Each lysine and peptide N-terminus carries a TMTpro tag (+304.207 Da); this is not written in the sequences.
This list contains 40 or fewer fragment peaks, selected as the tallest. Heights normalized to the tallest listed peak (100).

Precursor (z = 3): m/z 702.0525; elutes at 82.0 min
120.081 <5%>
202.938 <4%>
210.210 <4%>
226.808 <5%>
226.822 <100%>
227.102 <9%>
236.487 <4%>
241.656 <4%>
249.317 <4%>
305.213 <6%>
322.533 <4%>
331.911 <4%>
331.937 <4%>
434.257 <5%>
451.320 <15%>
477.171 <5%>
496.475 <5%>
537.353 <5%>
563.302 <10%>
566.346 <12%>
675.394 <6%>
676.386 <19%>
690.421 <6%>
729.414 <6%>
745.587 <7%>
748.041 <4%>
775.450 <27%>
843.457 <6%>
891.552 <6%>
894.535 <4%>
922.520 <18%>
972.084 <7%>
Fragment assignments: 451.320 y_1; 566.346 y_2; 729.414 y_3; 843.457 y_4; 434.257 b_1; 563.302 b_2; 676.386 b_3; 775.450 b_4; 922.520 b_5; 120.081 F immonium; 305.213 intact tag
Top hit: EQ(deam)IVFPEINYDK (99%)
Elemental formula: C85[13C]14H152N16[15N]4O29
Calculated mass: 2103.1385 Da
Precursor mass error: -1.4 ppm
Matched intensity: 39%
Cleavages seen: 9 of 11
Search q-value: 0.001

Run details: Proteins were subjected to digestion with trypsin. What were the spectra measured on? Orbitrap Fusion Lumos.